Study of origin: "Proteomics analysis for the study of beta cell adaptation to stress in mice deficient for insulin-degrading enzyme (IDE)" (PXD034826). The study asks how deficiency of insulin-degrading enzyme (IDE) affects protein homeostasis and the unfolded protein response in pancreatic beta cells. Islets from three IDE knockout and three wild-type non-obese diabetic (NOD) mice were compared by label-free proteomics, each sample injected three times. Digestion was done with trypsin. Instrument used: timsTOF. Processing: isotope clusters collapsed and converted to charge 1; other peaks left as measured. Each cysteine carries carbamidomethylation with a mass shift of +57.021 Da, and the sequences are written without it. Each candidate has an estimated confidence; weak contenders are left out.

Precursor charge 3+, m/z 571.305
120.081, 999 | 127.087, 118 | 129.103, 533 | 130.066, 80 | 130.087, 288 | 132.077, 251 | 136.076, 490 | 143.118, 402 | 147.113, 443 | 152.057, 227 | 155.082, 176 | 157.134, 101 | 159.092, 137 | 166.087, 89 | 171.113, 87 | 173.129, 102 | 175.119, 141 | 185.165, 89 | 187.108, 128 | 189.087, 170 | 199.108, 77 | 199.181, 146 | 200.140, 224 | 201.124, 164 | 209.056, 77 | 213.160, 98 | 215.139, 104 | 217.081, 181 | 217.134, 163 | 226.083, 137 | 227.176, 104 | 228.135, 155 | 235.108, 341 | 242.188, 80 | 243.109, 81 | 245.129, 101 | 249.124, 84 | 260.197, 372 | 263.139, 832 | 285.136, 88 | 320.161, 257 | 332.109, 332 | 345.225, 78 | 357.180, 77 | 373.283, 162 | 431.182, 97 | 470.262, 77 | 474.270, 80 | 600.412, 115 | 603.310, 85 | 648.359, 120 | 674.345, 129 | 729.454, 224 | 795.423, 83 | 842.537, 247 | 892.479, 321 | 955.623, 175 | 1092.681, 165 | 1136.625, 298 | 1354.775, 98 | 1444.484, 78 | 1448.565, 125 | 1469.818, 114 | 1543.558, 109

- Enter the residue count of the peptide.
  Its length is 14 residues.

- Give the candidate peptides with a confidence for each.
  NQDDFHLLENIILK
Confidence: very high, 99%

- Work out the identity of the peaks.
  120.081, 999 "imm(F)" | 127.087, 118 "unassigned" | 129.103, 533 "y1-H2O" | 130.066, 80 "unassigned" | 130.087, 288 "y1-NH3" | 132.077, 251 "unassigned" | 136.076, 490 "unassigned" | 143.118, 402 "unassigned" | 147.113, 443 "y1" | 152.057, 227 "unassigned" | 155.082, 176 "unassigned" | 157.134, 101 "unassigned" | 159.092, 137 "unassigned" | 166.087, 89 "unassigned" | 171.113, 87 "unassigned" | 173.129, 102 "unassigned" | 175.119, 141 "unassigned" | 185.165, 89 "unassigned" | 187.108, 128 "unassigned" | 189.087, 170 "unassigned" | 199.108, 77 "unassigned" | 199.181, 146 "unassigned" | 200.140, 224 "unassigned" | 201.124, 164 "unassigned" | 209.056, 77 "unassigned" | 213.160, 98 "unassigned" | 215.139, 104 "unassigned" | 217.081, 181 "unassigned" | 217.134, 163 "unassigned" | 226.083, 137 "b2-NH3" | 227.176, 104 "unassigned" | 228.135, 155 "unassigned" | 235.108, 341 "unassigned" | 242.188, 80 "y2-H2O" | 243.109, 81 "b2" | 245.129, 101 "unassigned" | 249.124, 84 "unassigned" | 260.197, 372 "y2" | 263.139, 832 "unassigned" | 285.136, 88 "unassigned" | 320.161, 257 "unassigned" | 332.109, 332 "unassigned" | 345.225, 78 "unassigned" | 357.180, 77 "internal LEN" | 373.283, 162 "y3" | 431.182, 97 "unassigned" | 470.262, 77 "internal LLEN" | 474.270, 80 "unassigned" | 600.412, 115 "y5" | 603.310, 85 "unassigned" | 648.359, 120 "unassigned" | 674.345, 129 "unassigned" | 729.454, 224 "y6" | 795.423, 83 "unassigned" | 842.537, 247 "y7" | 892.479, 321 "unassigned" | 955.623, 175 "y8" | 1092.681, 165 "y9" | 1136.625, 298 "unassigned" | 1354.775, 98 "y11" | 1444.484, 78 "unassigned" | 1448.565, 125 "unassigned" | 1469.818, 114 "y12" | 1543.558, 109 "unassigned"